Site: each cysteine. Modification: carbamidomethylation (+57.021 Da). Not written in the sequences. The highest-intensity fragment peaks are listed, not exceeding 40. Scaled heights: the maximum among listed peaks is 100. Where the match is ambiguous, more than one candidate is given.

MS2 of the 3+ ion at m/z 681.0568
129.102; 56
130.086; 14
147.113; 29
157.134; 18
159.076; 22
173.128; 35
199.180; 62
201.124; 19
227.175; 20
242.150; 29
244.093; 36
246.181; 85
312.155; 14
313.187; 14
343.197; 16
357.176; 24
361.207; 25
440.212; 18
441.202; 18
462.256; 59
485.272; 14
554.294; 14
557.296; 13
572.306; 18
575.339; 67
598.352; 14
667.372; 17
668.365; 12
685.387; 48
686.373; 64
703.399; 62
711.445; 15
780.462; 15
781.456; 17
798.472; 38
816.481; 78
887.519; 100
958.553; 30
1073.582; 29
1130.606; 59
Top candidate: LLKDQLSLGN[Deamidated]AALQITDVK
Certainty: very strong
Molecular formula: C90H157N23O30
Theoretical neutral mass: 2040.1467 Da
Protein: Programmed cell death 1 ligand 1 (CD274, Q9NZQ7)
Position in protein: 87-105
Residues the ladder does not order: K3-Q5
Labelled peaks:
887.519 y_8
246.181 y_2
816.481 y_7
575.339 y_5
686.373 y_6-NH3
199.180 a_2
703.399 y_6
462.256 y_4
1130.606 y_11
129.102 y_1-H2O
685.387 y_6-H2O
798.472 b_7
244.093 internal-DQ
173.128 internal-LS-CO
958.553 y_9
1073.582 y_10
242.150 internal-QL
147.113 y_1
361.207 y_3
357.176 internal-DQL
227.175 b_2
201.124 internal-LS
343.197 y_3-H2O
780.462 b_7-H2O
711.445 b_6
485.272 internal-LKDQ
313.187 internal-ALQ
130.086 y_1-NH3
598.352 b_5
557.296 y_11-NH3^2

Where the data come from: The material is from Homo sapiens. The digesting enzyme was trypsin. Fragmented by HCD.